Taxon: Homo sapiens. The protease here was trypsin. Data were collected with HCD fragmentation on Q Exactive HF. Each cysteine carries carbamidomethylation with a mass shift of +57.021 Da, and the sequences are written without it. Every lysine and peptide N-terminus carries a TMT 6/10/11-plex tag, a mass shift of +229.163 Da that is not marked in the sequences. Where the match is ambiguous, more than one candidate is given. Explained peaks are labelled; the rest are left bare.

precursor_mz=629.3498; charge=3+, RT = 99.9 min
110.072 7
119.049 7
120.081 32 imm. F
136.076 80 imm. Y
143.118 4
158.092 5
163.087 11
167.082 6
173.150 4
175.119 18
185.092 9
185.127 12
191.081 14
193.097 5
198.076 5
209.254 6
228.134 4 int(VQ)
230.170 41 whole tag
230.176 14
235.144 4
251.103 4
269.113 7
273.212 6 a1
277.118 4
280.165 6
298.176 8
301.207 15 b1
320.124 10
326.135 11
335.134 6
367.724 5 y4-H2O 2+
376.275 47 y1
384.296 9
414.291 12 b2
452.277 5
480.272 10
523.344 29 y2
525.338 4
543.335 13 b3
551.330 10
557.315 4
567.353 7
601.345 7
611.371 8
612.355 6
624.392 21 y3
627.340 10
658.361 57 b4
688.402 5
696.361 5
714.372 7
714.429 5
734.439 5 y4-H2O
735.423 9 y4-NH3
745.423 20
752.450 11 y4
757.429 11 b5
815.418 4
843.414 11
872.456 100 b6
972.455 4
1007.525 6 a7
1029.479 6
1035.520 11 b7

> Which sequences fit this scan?
ALEDVDYVQTFK - very high, 99%

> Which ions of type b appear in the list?
b1, b2, b3, b4, b5, b6 and b7.

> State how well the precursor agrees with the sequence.
Compared with the calculated m/z (629.3486), the error amounts to +2.0 ppm.